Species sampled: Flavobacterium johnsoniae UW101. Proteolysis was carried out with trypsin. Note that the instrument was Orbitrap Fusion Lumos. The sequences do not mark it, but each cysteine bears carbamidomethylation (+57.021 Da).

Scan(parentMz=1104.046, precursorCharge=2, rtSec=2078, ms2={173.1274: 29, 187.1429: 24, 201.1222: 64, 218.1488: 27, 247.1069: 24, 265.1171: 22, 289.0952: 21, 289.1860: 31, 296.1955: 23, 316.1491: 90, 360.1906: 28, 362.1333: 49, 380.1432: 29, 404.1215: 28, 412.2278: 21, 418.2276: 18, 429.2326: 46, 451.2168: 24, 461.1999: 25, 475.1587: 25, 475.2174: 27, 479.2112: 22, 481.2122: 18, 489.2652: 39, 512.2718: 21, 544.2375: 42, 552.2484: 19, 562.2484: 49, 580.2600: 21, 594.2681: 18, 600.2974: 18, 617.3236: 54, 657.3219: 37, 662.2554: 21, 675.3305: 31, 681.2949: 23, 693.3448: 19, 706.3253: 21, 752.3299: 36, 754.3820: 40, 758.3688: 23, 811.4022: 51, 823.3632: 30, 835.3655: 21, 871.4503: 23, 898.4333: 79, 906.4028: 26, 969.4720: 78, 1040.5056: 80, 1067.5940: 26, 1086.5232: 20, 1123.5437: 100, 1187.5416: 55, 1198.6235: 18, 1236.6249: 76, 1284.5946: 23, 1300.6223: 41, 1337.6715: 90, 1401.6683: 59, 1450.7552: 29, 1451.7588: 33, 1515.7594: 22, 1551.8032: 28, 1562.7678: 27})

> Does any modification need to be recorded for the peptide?
Yes, report oxidation on M10.

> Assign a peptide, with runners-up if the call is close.
ISLDYTLTLM[Oxidation]AASGHQAEAAK, 99%

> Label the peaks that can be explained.
218.1488: y2+; 289.1860: y3+; 418.2276: y4+; 489.2652: y5+; 617.3236: y6+; 754.3820: y7+; 811.4022: y8+; 898.4333: y9+; 969.4720: y10+; 1040.5056: y11+; 1187.5416: y12+; 1300.6223: y13+; 1401.6683: y14+; 201.1222: b2+; 429.2326: b4+; 693.3448: b6+; 600.2974: y6-NH3+; 1123.5437: y12-CH4SO+; 1236.6249: y13-CH4SO+; 1337.6715: y14-CH4SO+; 1450.7552: y15-CH4SO+; 1551.8032: y16-CH4SO+; 296.1955: b3-H2O+; 675.3305: b6-H2O+; 173.1274: a2+; 316.1491: int(SLD); 362.1333: int(DYT-H2O); 380.1432: int(DYT); 479.2112: int(SLDY); 1451.7588: y15-CH4SO+ M+1

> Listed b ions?
b2, b4 and b6.

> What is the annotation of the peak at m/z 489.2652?
That peak, m/z 489.2652, is y5+: the last 5 residues (AEAAK), charge 1+.

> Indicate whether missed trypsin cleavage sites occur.
None were missed.

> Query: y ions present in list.
y2, y3, y4, y5, y6, y7, y8, y9, y10, y11, y12, y13 and y14.